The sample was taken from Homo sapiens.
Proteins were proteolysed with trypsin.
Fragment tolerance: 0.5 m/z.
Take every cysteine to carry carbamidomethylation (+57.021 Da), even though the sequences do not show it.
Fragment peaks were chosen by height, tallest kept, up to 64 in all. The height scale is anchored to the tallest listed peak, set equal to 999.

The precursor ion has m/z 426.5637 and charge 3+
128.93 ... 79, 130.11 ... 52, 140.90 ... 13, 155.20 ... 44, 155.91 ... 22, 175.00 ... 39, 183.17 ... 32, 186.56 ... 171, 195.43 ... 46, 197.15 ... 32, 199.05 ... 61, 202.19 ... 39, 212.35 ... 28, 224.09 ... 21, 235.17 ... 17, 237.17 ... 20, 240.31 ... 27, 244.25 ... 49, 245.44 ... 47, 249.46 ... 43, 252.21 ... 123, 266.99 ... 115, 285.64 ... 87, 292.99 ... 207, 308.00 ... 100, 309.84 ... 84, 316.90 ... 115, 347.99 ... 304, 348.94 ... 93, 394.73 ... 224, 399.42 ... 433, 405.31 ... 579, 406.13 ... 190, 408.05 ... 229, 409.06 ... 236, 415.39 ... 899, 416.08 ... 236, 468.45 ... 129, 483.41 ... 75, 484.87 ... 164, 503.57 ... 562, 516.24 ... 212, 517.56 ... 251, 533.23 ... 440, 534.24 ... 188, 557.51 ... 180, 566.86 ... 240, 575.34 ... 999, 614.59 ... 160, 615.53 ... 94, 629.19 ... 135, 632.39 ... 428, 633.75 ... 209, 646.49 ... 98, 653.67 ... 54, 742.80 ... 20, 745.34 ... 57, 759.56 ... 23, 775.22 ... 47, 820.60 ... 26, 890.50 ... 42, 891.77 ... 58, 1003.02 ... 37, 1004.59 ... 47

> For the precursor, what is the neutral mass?
Result 1276.669 Da; calc: (m/z − 1.00728) × 3.

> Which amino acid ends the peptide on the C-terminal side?
K, that is, lysine.

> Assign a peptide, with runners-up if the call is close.
KM[Oxidation]EQLEDKIK (confidence 99%)

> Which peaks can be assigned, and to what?
249.46 is y(6)+++; 252.21 is y(4)++; 316.90 is y(5)++; 405.31 is b(3); 406.13 is b(3) M+1; 503.57 is y(4); 516.24 is b(4)-NH3; 533.23 is b(4); 534.24 is b(4) M+1; 557.51 is b(9)-H2O++; 575.34 is y(9)++; 632.39 is y(5); 646.49 is b(5); 745.34 is y(6); 890.50 is b(7)

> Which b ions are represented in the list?
b3, b4, b5 and b7.